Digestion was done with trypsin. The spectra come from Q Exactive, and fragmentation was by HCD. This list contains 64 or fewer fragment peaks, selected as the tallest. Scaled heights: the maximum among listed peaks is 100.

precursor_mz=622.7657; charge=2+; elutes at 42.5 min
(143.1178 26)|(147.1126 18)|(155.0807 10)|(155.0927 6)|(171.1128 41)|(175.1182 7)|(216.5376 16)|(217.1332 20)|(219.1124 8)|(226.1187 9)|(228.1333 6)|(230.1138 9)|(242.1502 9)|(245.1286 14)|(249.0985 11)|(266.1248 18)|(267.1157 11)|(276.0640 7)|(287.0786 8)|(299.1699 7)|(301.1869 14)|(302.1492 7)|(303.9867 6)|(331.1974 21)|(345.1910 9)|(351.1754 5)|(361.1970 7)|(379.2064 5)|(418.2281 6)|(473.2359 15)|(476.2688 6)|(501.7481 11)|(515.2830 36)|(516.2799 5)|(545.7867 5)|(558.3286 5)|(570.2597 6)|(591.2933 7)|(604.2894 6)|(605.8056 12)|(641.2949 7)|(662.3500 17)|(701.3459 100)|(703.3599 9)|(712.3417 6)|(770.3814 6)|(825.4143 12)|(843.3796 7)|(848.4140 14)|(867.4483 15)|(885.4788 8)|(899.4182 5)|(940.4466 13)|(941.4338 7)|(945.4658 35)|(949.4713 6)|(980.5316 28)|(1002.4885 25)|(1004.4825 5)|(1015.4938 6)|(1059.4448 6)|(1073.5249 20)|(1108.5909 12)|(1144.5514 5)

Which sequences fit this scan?
GSC[Carbamidomethyl]DYFPSPSK
Estimated confidence: confident, 99%

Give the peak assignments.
{"147.1126": "y1", "331.1974": "y3", "418.2281": "y4", "515.2830": "y5", "662.3500": "y6", "825.4143": "y7", "940.4466": "y8", "287.0786": "b3-18"}
Another precursor seems to contribute: VAAGPFPSTDGPK, 2+, precursor 622.32. Ions: b2 171.1128, b3 242.1502, b4 299.1699, y3 301.1869, y6 604.2894, y7 701.3459, y8 848.4140, y9 945.4658, y10 1002.4885, y11 1073.5249